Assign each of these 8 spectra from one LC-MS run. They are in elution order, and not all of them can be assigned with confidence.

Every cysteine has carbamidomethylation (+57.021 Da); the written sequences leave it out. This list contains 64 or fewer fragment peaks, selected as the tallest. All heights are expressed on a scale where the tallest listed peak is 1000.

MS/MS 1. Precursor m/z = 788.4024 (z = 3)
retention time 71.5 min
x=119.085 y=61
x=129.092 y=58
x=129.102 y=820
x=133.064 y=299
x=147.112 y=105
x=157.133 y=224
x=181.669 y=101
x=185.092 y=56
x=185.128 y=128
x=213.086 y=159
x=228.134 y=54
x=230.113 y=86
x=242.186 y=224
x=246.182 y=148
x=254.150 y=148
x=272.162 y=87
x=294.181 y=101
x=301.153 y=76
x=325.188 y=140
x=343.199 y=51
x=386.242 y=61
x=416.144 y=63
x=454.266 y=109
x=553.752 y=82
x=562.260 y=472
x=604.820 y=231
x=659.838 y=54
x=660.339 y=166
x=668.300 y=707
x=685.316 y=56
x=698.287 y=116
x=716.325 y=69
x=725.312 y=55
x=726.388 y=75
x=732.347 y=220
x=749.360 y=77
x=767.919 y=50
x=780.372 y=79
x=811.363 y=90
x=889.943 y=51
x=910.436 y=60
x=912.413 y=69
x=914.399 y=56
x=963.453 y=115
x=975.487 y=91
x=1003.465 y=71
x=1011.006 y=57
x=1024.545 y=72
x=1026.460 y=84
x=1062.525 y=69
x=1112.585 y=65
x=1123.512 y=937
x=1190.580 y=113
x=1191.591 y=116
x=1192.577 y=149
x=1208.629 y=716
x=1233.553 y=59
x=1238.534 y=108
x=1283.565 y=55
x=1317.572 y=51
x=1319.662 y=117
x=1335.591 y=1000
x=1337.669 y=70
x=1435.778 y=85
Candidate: ALSAAGN[Deamidated]GDAVVQPSGAGIHEVDVK (70%)
Fragment ions: 129.102 -> y1-H2O, 147.112 -> y1, 157.133 -> a2, 185.128 -> b2, 230.113 -> int. SAA, 246.182 -> y2, 254.150 -> b3-H2O, 272.162 -> b3, 325.188 -> b4-H2O, 343.199 -> b4, 604.820 -> y12^2, 659.838 -> y13-H2O^2, 660.339 -> y13-NH3^2, 726.388 -> y6, 767.919 -> y15^2, 811.363 -> b10-H2O, 910.436 -> b11-H2O, 975.487 -> y20^2, 1011.006 -> y21^2, 1024.545 -> y10, 1191.591 -> y12-NH3, 1208.629 -> y12, 1319.662 -> y13-NH3, 1435.778 -> y14

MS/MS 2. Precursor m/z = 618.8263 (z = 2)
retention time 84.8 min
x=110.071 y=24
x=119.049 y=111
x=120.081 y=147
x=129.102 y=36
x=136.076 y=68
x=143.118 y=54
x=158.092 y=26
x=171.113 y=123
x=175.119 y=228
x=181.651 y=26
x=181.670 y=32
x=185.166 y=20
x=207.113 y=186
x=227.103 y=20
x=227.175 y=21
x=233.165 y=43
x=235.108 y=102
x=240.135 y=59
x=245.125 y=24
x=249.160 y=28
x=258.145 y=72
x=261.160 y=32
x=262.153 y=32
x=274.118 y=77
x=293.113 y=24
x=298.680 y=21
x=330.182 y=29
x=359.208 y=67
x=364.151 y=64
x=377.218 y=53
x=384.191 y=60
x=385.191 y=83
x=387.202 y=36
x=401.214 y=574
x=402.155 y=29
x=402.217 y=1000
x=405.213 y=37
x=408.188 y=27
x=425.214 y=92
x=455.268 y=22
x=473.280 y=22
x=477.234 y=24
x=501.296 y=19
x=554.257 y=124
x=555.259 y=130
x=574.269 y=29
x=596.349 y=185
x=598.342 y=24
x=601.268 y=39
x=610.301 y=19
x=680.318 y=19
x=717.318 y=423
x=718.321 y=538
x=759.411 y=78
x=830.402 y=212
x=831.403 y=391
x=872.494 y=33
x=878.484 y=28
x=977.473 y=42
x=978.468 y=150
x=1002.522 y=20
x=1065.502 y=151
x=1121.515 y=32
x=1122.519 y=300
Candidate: SFELYPPQVR as its M+1 isotope (55%)
Fragment ions: 120.081 -> imm(F), 136.076 -> imm(Y), 158.092 -> y1-NH3, 175.119 -> y1, 207.113 -> a2, 235.108 -> b2, 298.680 -> y5^2, 364.151 -> b3, 477.234 -> b4, 596.349 -> y5, 759.411 -> y6, 872.494 -> y7

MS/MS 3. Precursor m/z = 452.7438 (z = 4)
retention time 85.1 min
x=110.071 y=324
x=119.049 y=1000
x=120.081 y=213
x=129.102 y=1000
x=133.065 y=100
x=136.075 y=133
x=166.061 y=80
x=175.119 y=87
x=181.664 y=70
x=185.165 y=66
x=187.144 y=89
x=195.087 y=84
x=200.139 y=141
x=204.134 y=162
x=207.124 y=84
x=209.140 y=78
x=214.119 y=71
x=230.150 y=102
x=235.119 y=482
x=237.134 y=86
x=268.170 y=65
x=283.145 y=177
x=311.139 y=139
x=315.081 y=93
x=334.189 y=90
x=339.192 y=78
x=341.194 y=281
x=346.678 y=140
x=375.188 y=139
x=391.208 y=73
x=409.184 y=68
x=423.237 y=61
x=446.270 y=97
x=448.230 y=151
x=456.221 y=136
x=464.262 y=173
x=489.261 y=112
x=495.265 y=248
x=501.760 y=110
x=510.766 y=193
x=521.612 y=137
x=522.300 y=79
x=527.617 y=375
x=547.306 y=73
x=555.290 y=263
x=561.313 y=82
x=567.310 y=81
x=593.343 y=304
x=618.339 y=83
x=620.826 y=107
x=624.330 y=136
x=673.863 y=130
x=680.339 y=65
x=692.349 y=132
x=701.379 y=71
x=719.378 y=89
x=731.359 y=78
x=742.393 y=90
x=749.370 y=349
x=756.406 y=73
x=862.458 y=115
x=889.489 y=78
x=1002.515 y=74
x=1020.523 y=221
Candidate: M[Oxidation]PFRNVAIVAHVDHGK as its M+1 isotope (85%)
Fragment ions: 110.071 -> imm(H), 120.081 -> imm(F), 129.102 -> y1-H2O, 204.134 -> y2, 341.194 -> y3, 346.678 -> y6^2, 456.221 -> y4, 555.290 -> y5, 692.349 -> y6, 862.458 -> y8

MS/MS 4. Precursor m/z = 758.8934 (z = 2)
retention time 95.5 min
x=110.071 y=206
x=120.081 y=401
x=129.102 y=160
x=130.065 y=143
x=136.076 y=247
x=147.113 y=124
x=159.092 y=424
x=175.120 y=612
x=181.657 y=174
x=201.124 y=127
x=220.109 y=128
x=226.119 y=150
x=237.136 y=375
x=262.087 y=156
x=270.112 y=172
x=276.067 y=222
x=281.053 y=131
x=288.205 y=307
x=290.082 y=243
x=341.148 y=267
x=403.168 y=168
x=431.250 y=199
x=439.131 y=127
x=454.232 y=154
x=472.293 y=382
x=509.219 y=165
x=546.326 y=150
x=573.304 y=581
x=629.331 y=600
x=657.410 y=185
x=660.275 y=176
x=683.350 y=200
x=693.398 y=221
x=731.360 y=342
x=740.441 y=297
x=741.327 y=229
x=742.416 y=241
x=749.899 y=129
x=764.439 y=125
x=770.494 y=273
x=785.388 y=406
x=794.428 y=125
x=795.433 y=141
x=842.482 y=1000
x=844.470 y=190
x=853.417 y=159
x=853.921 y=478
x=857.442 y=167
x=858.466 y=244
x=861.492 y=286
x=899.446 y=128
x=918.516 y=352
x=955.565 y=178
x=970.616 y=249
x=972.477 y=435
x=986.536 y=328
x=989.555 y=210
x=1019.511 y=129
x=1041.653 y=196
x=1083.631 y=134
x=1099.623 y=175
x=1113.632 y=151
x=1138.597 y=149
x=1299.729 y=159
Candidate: CELSAIPAVTDALR as its M+1 isotope (40%)
Fragment ions: 175.120 -> y1, 262.087 -> a2, 288.205 -> y2, 290.082 -> b2, 403.168 -> b3, 842.482 -> y8, 955.565 -> y9, 1113.632 -> y11

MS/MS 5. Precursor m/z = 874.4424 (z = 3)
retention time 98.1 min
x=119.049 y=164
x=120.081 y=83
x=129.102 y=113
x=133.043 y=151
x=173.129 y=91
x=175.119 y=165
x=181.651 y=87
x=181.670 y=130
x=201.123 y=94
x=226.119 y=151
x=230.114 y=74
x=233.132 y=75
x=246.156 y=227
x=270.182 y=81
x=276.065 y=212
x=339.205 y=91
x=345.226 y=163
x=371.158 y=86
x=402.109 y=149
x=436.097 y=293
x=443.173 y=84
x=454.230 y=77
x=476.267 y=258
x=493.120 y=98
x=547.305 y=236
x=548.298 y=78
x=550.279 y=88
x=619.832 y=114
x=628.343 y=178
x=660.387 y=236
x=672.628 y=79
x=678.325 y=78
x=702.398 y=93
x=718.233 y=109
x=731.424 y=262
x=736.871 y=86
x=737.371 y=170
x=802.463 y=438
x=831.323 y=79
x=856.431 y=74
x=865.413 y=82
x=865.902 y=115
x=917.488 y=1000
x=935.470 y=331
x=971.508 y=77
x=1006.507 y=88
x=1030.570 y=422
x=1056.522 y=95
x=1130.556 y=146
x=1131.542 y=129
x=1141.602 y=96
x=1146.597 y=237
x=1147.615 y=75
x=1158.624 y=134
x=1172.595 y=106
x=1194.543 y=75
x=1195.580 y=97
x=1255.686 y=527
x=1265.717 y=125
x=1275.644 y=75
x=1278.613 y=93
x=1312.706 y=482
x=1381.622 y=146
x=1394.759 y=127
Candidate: ISGDLKTQIDQVESTAGSLQGQW[Trp->Kynurenin]R (40%)
Fragment ions: 173.129 -> a2, 175.119 -> y1, 201.123 -> b2, 550.279 -> y4, 935.470 -> y8, 1006.507 -> y9, 1056.522 -> b21-NH3^2

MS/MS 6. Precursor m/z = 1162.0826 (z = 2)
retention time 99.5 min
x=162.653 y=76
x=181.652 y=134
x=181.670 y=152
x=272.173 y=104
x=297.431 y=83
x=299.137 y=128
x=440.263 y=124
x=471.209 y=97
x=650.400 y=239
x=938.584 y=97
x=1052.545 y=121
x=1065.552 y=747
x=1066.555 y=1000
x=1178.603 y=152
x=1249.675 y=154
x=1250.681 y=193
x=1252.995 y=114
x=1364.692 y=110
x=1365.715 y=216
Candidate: GTCAVELNLDAIPCSAPLPAPR as its M+1 isotope (90%)
Fragment ions: 272.173 -> y2, 440.263 -> y4, 471.209 -> b5-H2O, 650.400 -> y6, 1065.552 -> y10, 1066.555 -> y10 M+1, 1249.675 -> y12, 1250.681 -> y12 M+1, 1364.692 -> y13

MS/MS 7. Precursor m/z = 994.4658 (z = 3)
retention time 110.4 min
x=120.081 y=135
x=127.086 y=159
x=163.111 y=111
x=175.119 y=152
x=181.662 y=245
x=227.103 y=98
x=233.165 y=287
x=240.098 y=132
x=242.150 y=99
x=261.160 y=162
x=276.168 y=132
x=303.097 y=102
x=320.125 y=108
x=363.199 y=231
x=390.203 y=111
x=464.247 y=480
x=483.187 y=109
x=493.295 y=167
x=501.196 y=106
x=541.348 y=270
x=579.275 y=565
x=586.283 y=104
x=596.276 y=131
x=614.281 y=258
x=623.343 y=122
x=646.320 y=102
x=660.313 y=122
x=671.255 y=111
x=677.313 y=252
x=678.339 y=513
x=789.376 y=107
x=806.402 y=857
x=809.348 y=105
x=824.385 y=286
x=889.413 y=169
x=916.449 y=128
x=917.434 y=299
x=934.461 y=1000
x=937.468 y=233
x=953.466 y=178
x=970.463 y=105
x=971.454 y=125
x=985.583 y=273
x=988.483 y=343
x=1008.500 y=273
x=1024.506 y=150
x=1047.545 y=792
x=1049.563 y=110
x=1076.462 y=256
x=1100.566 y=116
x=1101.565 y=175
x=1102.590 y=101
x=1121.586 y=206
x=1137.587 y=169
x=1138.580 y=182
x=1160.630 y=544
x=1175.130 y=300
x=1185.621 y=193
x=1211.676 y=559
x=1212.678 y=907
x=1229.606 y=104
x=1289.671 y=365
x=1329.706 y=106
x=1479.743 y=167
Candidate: WAPSAFGCQAPDSGNAEILALFGTDEQK as its M+1 isotope (90%)
Fragment ions: 120.081 -> imm(F), 660.313 -> b6, 677.313 -> y6, 824.385 -> y7, 937.468 -> y8, 988.483 -> y19^2, 1008.500 -> y9, 1076.462 -> b10, 1121.586 -> y10

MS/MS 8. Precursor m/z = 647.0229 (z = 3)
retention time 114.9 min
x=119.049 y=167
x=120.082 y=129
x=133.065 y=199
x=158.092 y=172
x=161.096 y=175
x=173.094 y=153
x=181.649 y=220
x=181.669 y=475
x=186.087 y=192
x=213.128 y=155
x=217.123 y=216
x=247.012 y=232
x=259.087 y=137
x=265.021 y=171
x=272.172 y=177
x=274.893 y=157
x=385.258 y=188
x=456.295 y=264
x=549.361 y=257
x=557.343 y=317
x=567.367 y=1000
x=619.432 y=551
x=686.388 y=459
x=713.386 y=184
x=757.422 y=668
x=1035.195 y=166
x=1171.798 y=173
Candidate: NAAETLLVDAAIAETALPR (90%)
Fragment ions: 158.092 -> a2, 186.087 -> b2, 272.172 -> y2, 385.258 -> y3, 456.295 -> y4, 557.343 -> y5, 686.388 -> y6, 713.386 -> b7, 757.422 -> y7

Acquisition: The sample originates from Mycobacterium tuberculosis H37Rv. Proteins were digested with trypsin. Measured on Orbitrap Eclipse.